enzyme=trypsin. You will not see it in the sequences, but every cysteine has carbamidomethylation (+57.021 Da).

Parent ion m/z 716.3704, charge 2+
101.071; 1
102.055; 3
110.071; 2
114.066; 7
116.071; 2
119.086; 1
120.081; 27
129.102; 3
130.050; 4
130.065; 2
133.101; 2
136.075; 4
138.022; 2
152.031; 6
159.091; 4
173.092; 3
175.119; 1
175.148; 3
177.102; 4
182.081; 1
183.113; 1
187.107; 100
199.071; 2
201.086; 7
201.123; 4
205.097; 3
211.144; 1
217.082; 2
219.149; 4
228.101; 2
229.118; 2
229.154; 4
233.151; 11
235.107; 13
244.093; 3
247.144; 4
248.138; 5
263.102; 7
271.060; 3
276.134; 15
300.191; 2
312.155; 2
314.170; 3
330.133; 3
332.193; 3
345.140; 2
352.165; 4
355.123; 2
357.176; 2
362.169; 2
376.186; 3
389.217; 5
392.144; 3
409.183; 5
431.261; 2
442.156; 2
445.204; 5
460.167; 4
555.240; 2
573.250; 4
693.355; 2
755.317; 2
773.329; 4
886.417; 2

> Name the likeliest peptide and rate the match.
AELSEQDIFVIPA (confidence 99%)

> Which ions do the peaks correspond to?
101.071 [Imm-Q], 102.055 [Imm-E], 120.081 [Imm-F], 173.092 [a2+], 183.113 [int LS-H2O], 187.107 [y2+], 199.071 [int SE-H2O], 201.086 [b2+], 201.123 [int LS], 211.144 [int IP], 217.082 [int SE], 219.149 [int FV-CO], 229.118 [int DI], 244.093 [int QD], 247.144 [int FV], 300.191 [y3+], 314.170 [b3+], 345.140 [int SEQ], 357.176 [int QDI], 376.186 [int DIF], 460.167 [int SEQD], 755.317 [b7-H2O+], 773.329 [b7+], 886.417 [b8+]